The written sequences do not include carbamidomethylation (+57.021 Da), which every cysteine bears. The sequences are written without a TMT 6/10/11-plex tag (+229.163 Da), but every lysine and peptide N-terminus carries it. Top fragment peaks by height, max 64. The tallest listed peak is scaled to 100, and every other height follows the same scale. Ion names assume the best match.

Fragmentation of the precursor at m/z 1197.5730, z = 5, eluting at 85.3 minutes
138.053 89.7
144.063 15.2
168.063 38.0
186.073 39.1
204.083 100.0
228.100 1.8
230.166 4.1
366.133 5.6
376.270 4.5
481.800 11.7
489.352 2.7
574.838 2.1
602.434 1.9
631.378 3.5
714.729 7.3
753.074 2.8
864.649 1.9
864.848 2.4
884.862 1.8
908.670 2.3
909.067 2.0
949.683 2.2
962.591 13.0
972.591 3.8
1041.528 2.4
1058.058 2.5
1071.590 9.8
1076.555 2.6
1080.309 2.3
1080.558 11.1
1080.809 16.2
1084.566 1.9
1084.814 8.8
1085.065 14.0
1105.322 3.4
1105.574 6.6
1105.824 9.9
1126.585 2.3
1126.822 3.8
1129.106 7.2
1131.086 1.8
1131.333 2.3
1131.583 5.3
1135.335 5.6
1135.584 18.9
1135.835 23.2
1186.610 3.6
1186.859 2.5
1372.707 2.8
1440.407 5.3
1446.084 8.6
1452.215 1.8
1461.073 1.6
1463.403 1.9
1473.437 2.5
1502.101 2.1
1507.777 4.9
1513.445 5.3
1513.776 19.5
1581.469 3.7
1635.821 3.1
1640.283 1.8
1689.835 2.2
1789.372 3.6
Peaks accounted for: 376.270 y1 +K; 489.352 y2 +I; 602.434 y3 +I; 1071.590 y14++; 714.729 y14+++; 1129.106 y15++ +D; 753.074 y15+++; 1452.215 y21++; 962.591 b4; 481.800 b4++; 574.838 b5++ +W; 631.378 b6++ +L; 138.053 ox HexNAc fragment; 144.063 ox HexNAc fragment; 168.063 ox HexNAc-2H2O; 186.073 ox HexNAc-H2O; 204.083 ox HexNAc; 366.133 ox HexHexNAc; 1084.566 Y0++++; 1135.335 Y1++++; 1513.445 Y1+++; 230.166 tag ion; 1084.814 Y0++++ isotope; 1085.065 Y0++++ 2nd isotope; 1135.584 Y1++++ isotope; 1135.835 Y1++++ 2nd isotope; 1513.776 Y1+++ isotope
Rank 1: FKLDWLGNCSGLNDDSYGYREGKPCIIIK plus an N-glycan near 1648 Da; its composition is open, taking the precursor as the M+1 isotope peak, probability 90%
Neutral mass: 5982.829 Da

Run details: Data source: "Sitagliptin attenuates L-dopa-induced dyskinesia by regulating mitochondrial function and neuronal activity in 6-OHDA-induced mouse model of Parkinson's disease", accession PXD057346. The sample analysed here came from Mus musculus. Proteins were proteolysed with trypsin. Which instrument and fragmentation? Orbitrap Exploris 240 and HCD.